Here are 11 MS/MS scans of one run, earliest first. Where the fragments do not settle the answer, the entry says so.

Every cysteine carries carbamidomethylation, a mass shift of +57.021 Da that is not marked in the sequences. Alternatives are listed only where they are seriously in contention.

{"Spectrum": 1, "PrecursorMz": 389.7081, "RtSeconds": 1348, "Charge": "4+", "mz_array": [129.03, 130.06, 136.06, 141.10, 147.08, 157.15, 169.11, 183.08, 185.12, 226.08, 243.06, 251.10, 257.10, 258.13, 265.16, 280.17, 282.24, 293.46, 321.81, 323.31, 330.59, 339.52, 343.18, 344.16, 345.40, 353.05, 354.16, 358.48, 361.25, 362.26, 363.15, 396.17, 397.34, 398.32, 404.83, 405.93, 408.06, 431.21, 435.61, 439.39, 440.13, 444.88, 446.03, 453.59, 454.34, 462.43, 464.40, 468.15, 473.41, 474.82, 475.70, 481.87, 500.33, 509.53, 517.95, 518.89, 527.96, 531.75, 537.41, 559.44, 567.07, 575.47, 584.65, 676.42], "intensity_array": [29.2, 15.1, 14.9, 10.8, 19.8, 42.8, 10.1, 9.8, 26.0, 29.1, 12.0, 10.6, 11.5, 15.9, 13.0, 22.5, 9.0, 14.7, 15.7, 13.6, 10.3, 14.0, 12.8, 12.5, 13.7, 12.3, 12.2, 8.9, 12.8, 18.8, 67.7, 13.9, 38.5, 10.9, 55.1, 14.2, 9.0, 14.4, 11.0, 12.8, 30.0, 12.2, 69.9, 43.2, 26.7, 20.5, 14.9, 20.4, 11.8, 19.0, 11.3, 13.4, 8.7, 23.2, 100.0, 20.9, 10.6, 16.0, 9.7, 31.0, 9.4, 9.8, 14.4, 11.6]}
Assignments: 147.08 [y1 +K]; 527.96 [y9^2+]; 257.10 [b3 +AGK]; 559.44 [b7]; 280.17 [b7^2+]; 575.47 [b12^2+]; 136.06 [Imm-Y]
First choice: AGKGSTGYSINLPYK [likely, 65%]

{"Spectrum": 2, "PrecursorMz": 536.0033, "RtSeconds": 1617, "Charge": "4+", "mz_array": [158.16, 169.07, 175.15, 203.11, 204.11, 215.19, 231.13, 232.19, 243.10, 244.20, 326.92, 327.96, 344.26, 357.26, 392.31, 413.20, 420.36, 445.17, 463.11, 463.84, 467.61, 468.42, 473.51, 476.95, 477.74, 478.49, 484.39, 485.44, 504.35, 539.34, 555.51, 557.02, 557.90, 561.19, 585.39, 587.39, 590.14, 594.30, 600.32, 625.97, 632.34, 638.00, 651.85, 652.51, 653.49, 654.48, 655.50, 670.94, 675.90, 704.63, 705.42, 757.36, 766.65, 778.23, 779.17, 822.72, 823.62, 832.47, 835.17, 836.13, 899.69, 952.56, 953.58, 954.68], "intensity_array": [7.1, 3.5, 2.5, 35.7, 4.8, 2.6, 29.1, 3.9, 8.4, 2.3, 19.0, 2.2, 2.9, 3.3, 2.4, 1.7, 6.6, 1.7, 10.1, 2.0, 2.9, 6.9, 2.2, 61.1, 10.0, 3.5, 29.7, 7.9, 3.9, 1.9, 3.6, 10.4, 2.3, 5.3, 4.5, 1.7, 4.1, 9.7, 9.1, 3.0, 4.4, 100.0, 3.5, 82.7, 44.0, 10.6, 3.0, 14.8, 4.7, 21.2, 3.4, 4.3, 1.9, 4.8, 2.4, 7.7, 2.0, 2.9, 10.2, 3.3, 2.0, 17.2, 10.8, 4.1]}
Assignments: 175.15 [y1 +R]; 585.39 [y5]; 757.36 [y7 +GD]; 561.19 [y10^2+ +HAR]; 675.90 [y13^2+ +GDG]; 704.63 [y14^2+ +G]; 835.17 [y16^2+ +NF]; 557.02 [y16^3+]; 600.32 [y17^3+ +E]; 638.00 [y18^3+ +L]; 670.94 [y19^3+ +V]; 231.13 [b2 +MV]; 344.26 [b3 +L]; 587.39 [b5 +EN]; 203.11 [a2]
First choice: MVLENFGGDGHARGDSVSHR [confident, 99%]
Theoretical neutral mass: 2139.9868 Da

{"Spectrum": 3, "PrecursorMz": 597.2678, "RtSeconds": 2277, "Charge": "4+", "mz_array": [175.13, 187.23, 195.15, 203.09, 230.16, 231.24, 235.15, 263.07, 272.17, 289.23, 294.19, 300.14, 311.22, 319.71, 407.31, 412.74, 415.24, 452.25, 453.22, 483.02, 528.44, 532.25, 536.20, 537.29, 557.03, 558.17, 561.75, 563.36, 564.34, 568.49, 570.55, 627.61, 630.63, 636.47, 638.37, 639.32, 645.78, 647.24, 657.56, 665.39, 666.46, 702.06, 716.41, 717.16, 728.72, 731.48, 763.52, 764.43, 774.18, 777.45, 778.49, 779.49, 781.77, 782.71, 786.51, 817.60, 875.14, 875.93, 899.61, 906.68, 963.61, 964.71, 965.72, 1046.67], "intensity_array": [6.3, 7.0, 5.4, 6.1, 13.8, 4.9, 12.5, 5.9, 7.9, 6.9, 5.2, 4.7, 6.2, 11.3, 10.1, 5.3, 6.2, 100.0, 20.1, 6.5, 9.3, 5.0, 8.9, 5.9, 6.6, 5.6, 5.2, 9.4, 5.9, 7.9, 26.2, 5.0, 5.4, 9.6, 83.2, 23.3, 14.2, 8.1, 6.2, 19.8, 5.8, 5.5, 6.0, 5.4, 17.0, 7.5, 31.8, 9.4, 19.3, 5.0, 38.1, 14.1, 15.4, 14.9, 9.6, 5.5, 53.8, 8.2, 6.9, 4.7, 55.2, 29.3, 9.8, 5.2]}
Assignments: 289.23 [y2 +NR]; 452.25 [y3 +Y]; 638.37 [y4 +W]; 319.71 [y4^2+]; 412.74 [y5^2+ +W]; 728.72 [y18^3+]; 203.09 [b2 +TT]; 415.24 [b4 +DP]; 781.77 [b15^2+]; 875.14 [b16^2+ +W]; 645.78 [b17^3+ +W]; 272.17 [y2-NH3]; 300.14 [b3-H2O]; 453.22 [y3 13C]; 639.32 [y4 13C]
First choice: TTDPTKQCSKEDGGGWWYNR [probable, 90%]
Theoretical neutral mass: 2385.0444 Da

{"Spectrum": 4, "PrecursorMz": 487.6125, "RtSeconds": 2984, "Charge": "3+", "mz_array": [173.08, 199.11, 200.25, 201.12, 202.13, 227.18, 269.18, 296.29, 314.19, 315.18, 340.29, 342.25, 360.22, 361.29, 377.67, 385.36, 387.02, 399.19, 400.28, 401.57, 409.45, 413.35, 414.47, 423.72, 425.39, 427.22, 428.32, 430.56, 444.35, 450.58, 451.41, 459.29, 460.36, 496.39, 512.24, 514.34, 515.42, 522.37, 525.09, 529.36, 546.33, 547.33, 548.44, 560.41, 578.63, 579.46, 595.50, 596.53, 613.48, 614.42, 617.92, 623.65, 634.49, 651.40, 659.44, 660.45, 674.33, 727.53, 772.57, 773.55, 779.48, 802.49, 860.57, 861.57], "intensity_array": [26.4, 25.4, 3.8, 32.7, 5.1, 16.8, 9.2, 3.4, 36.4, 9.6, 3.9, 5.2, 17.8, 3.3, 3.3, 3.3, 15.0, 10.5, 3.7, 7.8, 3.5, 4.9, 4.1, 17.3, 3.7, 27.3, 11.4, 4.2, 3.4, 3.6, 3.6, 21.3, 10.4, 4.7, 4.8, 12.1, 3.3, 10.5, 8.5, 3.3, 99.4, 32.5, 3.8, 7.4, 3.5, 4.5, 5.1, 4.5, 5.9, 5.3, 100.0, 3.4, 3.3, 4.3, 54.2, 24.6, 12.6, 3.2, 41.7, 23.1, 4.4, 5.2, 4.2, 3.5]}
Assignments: 425.39 [y3 +LHR]; 522.37 [y4 +P]; 651.40 [y5 +E]; 779.48 [y6 +Q]; 525.09 [y9^2+ +VVA]; 560.41 [y10^2+ +A]; 617.92 [y11^2+ +D]; 674.33 [y12^2+ +L]; 227.18 [b2 +IL]; 342.25 [b3 +D]; 413.35 [b4 +A]; 512.24 [b5 +V]; 199.11 [a2]; 314.19 [a3]
First choice: ILDAVVAQEPLHR [probable, 95%]
Theoretical neutral mass: 1459.8147 Da

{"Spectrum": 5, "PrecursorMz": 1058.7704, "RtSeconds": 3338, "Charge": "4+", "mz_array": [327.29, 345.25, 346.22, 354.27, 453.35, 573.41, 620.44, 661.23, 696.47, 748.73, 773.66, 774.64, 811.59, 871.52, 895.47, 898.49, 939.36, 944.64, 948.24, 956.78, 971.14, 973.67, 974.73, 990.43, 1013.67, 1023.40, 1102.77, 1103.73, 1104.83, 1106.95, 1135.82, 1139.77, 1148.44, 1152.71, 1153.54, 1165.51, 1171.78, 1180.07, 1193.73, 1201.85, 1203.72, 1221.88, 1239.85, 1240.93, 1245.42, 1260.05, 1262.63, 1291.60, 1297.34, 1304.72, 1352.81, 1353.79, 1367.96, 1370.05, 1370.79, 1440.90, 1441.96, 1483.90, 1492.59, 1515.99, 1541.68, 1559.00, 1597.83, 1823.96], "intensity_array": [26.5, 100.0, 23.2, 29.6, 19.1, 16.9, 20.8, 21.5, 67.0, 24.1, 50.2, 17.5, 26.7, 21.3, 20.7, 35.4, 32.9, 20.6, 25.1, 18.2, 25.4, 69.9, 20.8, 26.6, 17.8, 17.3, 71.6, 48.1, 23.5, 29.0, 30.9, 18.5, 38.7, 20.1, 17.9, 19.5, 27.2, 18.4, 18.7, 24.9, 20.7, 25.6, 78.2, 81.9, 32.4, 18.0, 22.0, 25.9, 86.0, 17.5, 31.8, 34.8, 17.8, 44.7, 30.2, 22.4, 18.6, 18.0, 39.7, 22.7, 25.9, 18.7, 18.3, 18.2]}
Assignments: 345.25 [y3 +PTK]; 773.66 [y7]; 973.67 [y9 +TV]; 1102.77 [y10 +E]; 1239.85 [y11 +H]; 620.44 [y11^2+]; 1352.81 [y12 +I]; 1515.99 [y13 +Y]; 1370.05 [y23^2+]; 1180.07 [y30^3+]; 354.27 [b3 +[-17.0265]-QNQ]; 453.35 [b4 +V]; 696.47 [b6 +KD]; 939.36 [b8 +NE]; 1152.71 [b10 +NV]; 1440.90 [b24^2+]; 327.29 [y3-H2O]; 1221.88 [y11-H2O]; 956.78 [y24^3+ or y9-NH3]; 774.64 [y7 13C]; 974.73 [y9 13C]; 1103.73 [y10 13C]; 1153.54 [b10 13C]
First choice: [-17.0265]-QNQVKDNENVVNEYSSHLEKHQLYIHETVNSNIPTK [probable, 90%]
Theoretical neutral mass: 4231.0570 Da

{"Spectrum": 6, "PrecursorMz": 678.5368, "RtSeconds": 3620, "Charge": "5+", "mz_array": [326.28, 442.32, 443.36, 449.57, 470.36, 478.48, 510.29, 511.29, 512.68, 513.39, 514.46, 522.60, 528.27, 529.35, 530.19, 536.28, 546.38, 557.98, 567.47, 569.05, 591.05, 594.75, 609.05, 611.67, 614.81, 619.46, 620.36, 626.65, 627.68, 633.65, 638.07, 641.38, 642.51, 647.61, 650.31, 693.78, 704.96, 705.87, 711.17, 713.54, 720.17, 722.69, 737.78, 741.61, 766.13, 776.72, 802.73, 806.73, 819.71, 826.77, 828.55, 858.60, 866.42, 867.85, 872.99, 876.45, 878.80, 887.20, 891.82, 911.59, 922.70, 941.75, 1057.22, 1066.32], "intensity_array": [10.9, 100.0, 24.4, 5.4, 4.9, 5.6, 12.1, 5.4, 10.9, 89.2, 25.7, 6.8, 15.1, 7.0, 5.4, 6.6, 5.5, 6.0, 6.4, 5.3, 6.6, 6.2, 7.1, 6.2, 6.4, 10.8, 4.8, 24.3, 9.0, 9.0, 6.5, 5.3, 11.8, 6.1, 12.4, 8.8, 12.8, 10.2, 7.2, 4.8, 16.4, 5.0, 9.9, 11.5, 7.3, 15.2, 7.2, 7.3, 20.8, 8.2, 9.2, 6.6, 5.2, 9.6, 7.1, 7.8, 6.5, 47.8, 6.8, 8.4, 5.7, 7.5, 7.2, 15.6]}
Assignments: no ion series assigned
First choice: unidentified

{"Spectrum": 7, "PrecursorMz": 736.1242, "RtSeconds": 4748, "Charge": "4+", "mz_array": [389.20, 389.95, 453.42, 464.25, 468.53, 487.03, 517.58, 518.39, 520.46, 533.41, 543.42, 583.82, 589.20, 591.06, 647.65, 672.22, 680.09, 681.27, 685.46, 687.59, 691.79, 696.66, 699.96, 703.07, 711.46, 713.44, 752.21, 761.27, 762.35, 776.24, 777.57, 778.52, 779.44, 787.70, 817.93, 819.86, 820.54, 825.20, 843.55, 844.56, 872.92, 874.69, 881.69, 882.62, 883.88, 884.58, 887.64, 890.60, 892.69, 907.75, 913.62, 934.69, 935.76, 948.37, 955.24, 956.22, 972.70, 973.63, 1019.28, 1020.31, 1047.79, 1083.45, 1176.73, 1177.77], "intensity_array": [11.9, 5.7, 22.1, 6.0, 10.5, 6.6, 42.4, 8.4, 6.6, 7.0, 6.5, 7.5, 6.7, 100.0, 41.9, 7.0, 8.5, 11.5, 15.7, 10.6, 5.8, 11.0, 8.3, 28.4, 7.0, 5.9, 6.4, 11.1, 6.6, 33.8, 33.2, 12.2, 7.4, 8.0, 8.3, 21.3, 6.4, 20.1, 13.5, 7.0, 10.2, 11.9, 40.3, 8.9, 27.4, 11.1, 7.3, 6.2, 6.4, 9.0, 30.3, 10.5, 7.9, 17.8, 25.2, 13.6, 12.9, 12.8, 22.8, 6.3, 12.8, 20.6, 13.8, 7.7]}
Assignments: 533.41 [y5]; 777.57 [y7 +PM[+15.9949]]; 453.42 [y8^2+ +K]; 517.58 [y10^2+ +GA]; 591.06 [y11^2+ +F]; 647.65 [y12^2+ +L]; 711.46 [y13^2+ +Q]; 776.24 [y14^2+ +E]; 819.86 [y15^2+ +S]; 883.88 [y16^2+ +Q]; 948.37 [y17^2+ +E]; 843.55 [y22^3+]; 913.62 [y24^3+ +PI]; 543.42 [b5]; 787.70 [b7 +ED]; 934.69 [b8 +F]; 1047.79 [b9 +L]; 1176.73 [b10 +E]; 696.66 [b12^2+ +QS]; 761.27 [b13^2+ +E]; 825.20 [b14^2+ +Q]; 881.69 [b15^2+ +L]; 955.24 [b16^2+ +F]; 1019.28 [b18^2+ +GA]; 1083.45 [b19^2+ +K]; 887.64 [y8-H2O]; 778.52 [y7 13C]; 935.76 [b8 13C]; 1177.77 [b10 13C]
First choice: GFPIKEDFLEQSEQLFGAKPM[+15.9949]SLTGR [confident, 99%]
Theoretical neutral mass: 2940.4691 Da

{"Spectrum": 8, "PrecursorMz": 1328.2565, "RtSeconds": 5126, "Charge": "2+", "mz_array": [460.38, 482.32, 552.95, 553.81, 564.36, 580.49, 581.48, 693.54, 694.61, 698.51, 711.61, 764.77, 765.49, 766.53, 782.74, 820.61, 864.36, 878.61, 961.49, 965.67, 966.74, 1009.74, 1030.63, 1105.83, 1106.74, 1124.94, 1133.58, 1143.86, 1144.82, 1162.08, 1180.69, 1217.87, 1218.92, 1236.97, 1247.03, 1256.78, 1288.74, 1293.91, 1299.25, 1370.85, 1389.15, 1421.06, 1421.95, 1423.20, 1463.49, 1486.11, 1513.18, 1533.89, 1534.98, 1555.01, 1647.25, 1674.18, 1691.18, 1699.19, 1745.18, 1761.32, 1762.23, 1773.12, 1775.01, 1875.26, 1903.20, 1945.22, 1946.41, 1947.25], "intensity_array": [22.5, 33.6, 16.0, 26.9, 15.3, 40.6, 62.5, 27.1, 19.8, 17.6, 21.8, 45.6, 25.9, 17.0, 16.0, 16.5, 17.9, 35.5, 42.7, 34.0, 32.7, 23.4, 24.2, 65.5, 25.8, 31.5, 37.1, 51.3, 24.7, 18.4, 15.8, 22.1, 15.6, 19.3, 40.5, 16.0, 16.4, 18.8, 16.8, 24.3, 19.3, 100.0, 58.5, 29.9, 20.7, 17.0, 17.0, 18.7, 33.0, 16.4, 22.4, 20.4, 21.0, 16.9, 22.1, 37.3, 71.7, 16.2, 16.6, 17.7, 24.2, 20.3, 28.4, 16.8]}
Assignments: 460.38 [y4]; 965.67 [y8]; 1236.97 [y10 +RD]; 1421.06 [y12 +PS]; 1533.89 [y13 +L]; 1647.25 [y14 +L]; 1761.32 [y15 +N]; 1945.22 [y17 +AI]; 711.61 [b6]; 782.74 [b7 +A]; 1009.74 [b9 +IN]; 1691.18 [b15]; 482.32 [b4-NH3]; 580.49 [b5-H2O]; 581.48 [b5-NH3]; 693.54 [b6-H2O]; 764.77 [b7-H2O]; 765.49 [b7-NH3]; 878.61 [b8-NH3]; 1105.83 [b10-NH3]; 1217.87 [b11-H2O]; 1674.18 [b15-NH3]; 1903.20 [b17-NH3]; 1106.74 [b10-NH3 13C]; 1218.92 [b11-H2O 13C]; 1421.95 [y12 13C]; 1946.41 [y17 13C]
First choice: QLEQVIAINLLPSRDTQYLSLIK [probable, 90%]
Theoretical neutral mass: 2654.5007 Da

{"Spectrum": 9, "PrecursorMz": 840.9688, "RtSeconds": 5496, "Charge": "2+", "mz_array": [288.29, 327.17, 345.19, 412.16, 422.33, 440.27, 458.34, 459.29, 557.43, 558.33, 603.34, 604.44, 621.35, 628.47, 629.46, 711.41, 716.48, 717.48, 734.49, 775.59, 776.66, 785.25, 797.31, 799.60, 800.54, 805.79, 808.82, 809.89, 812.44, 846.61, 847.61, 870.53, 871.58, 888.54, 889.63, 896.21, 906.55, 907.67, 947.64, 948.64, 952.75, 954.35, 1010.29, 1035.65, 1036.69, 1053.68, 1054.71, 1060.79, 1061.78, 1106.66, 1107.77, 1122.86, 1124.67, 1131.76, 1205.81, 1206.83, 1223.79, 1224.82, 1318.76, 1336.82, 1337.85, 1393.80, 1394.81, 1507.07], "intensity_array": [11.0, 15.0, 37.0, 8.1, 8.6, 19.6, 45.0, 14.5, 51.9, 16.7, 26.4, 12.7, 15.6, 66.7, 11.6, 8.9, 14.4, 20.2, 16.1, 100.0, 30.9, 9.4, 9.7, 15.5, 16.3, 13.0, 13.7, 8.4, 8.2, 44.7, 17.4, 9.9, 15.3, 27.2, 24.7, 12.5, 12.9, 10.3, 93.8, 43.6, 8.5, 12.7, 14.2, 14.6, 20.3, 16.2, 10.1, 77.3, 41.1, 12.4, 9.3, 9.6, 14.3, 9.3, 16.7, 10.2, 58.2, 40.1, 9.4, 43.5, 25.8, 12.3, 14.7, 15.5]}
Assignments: 288.29 [y2 +IR]; 557.43 [y5 +VIG]; 628.47 [y6 +A]; 775.59 [y7 +F]; 846.61 [y8 +A]; 947.64 [y9 +T]; 1060.79 [y10 +L]; 1223.79 [y11 +Y]; 345.19 [b3 +ENT]; 621.35 [b5 +LY]; 734.49 [b6 +L]; 906.55 [b8 +TA]; 1053.68 [b9 +F]; 1124.67 [b10 +A]; 1393.80 [b13 +VIG]; 327.17 [b3-H2O]; 440.27 [b4-H2O]; 603.34 [b5-H2O]; 716.48 [b6-H2O]; 717.48 [b6-NH3]; 888.54 [b8-H2O]; 1035.65 [b9-H2O]; 1106.66 [b10-H2O]; 1318.76 [b12-H2O]; 458.34 [y4 or b4]; 1336.82 [y12 or b12]; 558.33 [y5 13C]; 604.44 [b5-H2O 13C]; 629.46 [y6 13C]; 776.66 [y7 13C]; 847.61 [y8 13C]; 948.64 [y9 13C]; 1054.71 [b9 13C]; 1061.78 [y10 13C]; 1107.77 [b10-H2O 13C]; 1224.82 [y11 13C]
First choice: ENTLYLTAFAVIGIR [confident, 99%]
Theoretical neutral mass: 1679.9247 Da

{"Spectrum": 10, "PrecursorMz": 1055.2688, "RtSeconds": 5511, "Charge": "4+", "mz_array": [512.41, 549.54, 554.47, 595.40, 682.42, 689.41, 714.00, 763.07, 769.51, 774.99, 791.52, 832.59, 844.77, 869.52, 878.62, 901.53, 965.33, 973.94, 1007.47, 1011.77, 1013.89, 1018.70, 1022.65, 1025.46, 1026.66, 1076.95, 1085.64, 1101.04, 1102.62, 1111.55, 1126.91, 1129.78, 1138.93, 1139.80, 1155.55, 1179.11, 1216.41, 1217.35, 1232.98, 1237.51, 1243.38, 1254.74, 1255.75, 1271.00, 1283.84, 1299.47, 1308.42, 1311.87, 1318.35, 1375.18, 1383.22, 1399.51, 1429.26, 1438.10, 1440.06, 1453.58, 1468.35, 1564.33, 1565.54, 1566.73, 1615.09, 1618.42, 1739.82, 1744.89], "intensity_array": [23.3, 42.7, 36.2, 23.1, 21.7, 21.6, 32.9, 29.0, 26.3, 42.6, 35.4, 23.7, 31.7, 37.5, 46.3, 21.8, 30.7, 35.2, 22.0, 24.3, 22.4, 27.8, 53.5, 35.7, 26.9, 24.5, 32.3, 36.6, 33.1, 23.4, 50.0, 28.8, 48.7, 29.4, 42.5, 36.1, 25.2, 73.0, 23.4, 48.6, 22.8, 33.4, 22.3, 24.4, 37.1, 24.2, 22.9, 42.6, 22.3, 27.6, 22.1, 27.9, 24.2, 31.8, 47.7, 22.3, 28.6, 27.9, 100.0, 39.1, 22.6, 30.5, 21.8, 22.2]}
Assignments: no ion series assigned
First choice: unassigned

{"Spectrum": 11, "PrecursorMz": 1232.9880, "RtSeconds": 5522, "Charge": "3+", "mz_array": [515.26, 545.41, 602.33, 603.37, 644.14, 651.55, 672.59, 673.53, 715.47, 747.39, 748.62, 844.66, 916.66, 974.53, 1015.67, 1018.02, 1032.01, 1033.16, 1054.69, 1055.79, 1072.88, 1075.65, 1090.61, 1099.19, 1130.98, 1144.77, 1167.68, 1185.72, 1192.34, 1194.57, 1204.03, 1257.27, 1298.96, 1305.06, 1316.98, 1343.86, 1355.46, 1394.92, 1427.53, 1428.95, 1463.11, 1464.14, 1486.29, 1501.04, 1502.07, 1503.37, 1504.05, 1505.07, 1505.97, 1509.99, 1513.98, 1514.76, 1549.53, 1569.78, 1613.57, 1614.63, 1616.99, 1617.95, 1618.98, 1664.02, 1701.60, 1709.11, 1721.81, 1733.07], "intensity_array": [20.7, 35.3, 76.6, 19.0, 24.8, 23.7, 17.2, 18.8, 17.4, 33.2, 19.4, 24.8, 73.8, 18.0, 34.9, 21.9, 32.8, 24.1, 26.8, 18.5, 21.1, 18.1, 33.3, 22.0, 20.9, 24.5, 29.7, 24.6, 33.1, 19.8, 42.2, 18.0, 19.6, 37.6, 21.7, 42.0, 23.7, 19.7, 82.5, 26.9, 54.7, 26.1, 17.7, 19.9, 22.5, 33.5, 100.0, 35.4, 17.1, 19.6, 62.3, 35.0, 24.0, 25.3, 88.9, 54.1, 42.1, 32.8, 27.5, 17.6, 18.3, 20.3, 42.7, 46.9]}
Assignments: 545.41 [y5]; 602.33 [y6 +G]; 715.47 [y7 +L]; 916.66 [y9 +NS]; 1015.67 [y10 +V]; 1343.86 [y13 +EAQ]; 1504.05 [y14 +C]; 1616.99 [y15 +I]; 1099.19 [y20^2+]; 1427.53 [y26^2+]; 1463.11 [y27^2+ +A]; 1569.78 [y29^2+ +LT]; 1613.57 [y30^2+ +S]; 844.66 [b8]; 1090.61 [b10 +FV]; 1316.98 [b12 +LI]; 1501.04 [b14 +AL]; 1185.72 [b11-H2O]; 1298.96 [b12-H2O]; 672.59 [b6 or y13^2+]; 974.53 [b9-NH3 or b18-H2O^2+]; 603.37 [y6 13C]; 1502.07 [b14 13C]; 1505.07 [y14 13C]; 1617.95 [y15 13C]
First choice: EKDVSLTAFVLIALHEAKDICEAQVNSLGPSITK [confident, 99%]
Theoretical neutral mass: 3695.9444 Da

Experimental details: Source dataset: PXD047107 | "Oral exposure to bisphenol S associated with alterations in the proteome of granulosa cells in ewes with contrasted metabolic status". The sample material stems from Ovis aries. Granulosa cells lysed in SDS buffer; 50 µg protein run on SDS-PAGE, cut into 4 strips, in-gel reduced, alkylated, trypsin digested, C18 cleaned; nanoLC (C18, 90 min gradient) on LTQ Orbitrap Velos Pro, positive DDA top-20 CID. Sample details: strain: Ile-de-France; material: granulosa cells from preovulatory follicles; fraction: gel band 1. Proteins were cut into peptides with trypsin. MS/MS acquired on LTQ Orbitrap Velos. Fragment m/z values are accurate only to about 0.5.